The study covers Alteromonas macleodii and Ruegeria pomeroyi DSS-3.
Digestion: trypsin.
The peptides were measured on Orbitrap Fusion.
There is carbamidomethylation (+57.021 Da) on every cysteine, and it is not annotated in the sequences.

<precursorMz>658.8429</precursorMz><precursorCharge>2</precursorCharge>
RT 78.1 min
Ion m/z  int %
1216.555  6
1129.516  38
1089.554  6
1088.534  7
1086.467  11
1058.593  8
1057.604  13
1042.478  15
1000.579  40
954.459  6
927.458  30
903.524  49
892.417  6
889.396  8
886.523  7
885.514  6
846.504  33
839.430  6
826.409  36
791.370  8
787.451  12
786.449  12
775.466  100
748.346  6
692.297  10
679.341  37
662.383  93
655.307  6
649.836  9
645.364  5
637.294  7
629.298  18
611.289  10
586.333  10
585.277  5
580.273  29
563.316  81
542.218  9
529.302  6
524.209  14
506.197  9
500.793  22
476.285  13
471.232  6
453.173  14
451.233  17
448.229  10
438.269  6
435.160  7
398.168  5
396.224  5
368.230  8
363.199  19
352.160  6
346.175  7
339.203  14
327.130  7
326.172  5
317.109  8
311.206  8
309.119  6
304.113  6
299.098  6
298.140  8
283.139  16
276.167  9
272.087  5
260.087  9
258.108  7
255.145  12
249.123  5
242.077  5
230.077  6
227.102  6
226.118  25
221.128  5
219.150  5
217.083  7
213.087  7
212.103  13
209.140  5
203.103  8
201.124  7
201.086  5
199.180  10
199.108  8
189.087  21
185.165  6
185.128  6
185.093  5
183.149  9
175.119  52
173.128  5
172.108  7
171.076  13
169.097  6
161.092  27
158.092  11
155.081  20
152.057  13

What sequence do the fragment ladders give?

Precursor m/z 658.8429, charge 2+, neutral mass 1315.671 Da.

Reading the y ions from the C-terminus, with water plus a proton (19.018) as the start:
y1 175.119: +156.101 = R
y2 276.167: +101.048 = T
y3 363.199: +87.032 = S
y4 476.285: +113.086 = L/I
y5 563.316: +87.031 = S
y6 662.383: +99.067 = V
y7 775.466: +113.083 = L/I
y8 846.504: +71.038 = A
y9 903.524: +57.020 = G
y10 1000.579: +97.055 = P
y11 1057.604: +57.025 = G
The whole peptide (MH+) lies 259.07 above the last y ion, matching a stretch of undetermined residues

b fragments, read from the N-terminus, starting with one proton (1.007):
b ion 260.087: +259.080 = possibly C(+57.02) + V, or M + Q (order not shown)
b ion 317.109: +57.022 = G
b ion 542.218: +225.109 = possibly P + Q (order not shown)
b ion 655.307: +113.089 = L/I

The steps fix (259.080 Da)GPGALVSLSTR, where a mass stands for residues that they leave open. L = Leu or Ile.

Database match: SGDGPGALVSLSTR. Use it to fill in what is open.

SGD accounts for the 259.080 gap (calc. 259.080).
The peptide's calculated mass is 1315.673 Da.

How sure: 0.98
Peaks accounted for: int GP = 155.081; y1-NH3 = 158.092; int SL-CO = 173.128; y1 = 175.119; int AL = 185.128; int SL = 201.124; int GPG = 212.103; int PGA = 226.118; int GDG = 230.077; b3-H2O = 242.077; b3 = 260.087; y2 = 276.167; int GPGA = 283.139; b4-H2O = 299.098; b4 = 317.109; int GDGP = 327.130; int PGAL = 339.203; y3-NH3 = 346.175; y3 = 363.199; int PGALV = 438.269; b6-H2O = 453.173; y4 = 476.285; y10(2+) = 500.793; b7-H2O = 524.209; y11(2+) = 529.302; b7 = 542.218; y5 = 563.316; b8-H2O = 637.294; precursor-H2O(2+) = 649.836; b8 = 655.307; y6 = 662.383; y7 = 775.466; y8 = 846.504; y9-H2O = 885.514; y9 = 903.524; y10 = 1000.579; y11 = 1057.604
Another precursor seems to contribute: TSSDTFVEFER, 2+, precursor 659.30. Ions: b2 = 189.087; y3 = 451.233; y4 = 580.273; y5 = 679.341; y6 = 826.409; y7 = 927.458; y8 = 1042.478; y9 = 1129.516; y10 = 1216.555